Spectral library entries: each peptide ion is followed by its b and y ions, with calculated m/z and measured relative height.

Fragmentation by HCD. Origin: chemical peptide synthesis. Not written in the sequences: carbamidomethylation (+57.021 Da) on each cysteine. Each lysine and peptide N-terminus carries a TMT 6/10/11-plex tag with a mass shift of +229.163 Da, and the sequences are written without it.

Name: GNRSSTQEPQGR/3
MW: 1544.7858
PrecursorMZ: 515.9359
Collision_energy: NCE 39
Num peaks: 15
175.119 200 y1
229.130 110 y4²⁺
232.140 80 y2
279.172 90 b3²⁺
416.727 100 b6²⁺
457.252 909 y4
480.757 260 b7²⁺
545.278 999 b8²⁺
586.294 150 y5
593.804 100 b9²⁺
657.834 220 b10²⁺
686.344 170 b11²⁺
714.353 260 y6
815.401 110 y7
989.465 100 y9

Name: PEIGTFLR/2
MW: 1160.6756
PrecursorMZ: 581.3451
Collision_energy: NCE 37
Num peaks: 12
175.119 999 y1
288.203 60 y2
435.271 30 y3
456.266 370 b2
536.319 50 y4
569.350 160 b3
593.341 140 y5
626.371 180 b4
706.425 370 y6
727.419 569 b5
835.467 110 y7
874.487 649 b6

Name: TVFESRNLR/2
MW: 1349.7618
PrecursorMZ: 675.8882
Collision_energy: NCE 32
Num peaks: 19
175.119 999 y1
288.203 420 y2
331.218 370 b1
402.246 110 y3
430.286 340 b2
475.269 160 b6²⁺
510.783 80 y8²⁺
532.290 100 b7²⁺
577.355 230 b3
588.832 370 b8²⁺
645.379 879 y5
706.397 739 b4
774.422 130 y6
793.429 220 b5
921.490 240 y7
949.530 120 b6
1020.559 230 y8
1063.573 240 b7
1176.657 689 b8

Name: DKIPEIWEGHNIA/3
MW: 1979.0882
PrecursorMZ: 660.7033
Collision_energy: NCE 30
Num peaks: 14
159.095 40 Imm-W
345.197 80 b1
351.731 120 b2²⁺
408.273 360 b3²⁺
454.241 80 y4
511.262 40 y5
521.321 320 b5²⁺
577.863 519 b6²⁺
670.903 280 b7²⁺
735.424 440 b8²⁺
763.935 999 b9²⁺
818.456 120 y12²⁺
832.464 160 b10²⁺
889.486 40 b11²⁺

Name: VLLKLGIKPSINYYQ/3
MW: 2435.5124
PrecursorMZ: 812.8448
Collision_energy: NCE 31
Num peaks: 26
147.076 531 y1
310.140 404 y2
329.239 191 b1
442.323 85 b2
456.836 191 b4²⁺
473.203 43 y3
513.378 234 b5²⁺
541.889 191 b6²⁺
555.407 43 b3
587.246 21 y4
598.431 234 b7²⁺
762.935 43 y11²⁺
777.060 999 b8²⁺
869.102 85 b10²⁺
884.415 213 y7
912.665 43 b4
925.644 149 b11²⁺
941.564 43 y12²⁺
982.666 468 b12²⁺
998.106 64 y13²⁺
1025.749 43 b5
1054.648 191 y14²⁺
1064.197 361 b13²⁺
1145.729 213 b14²⁺
1241.673 85 y8
1411.778 43 y10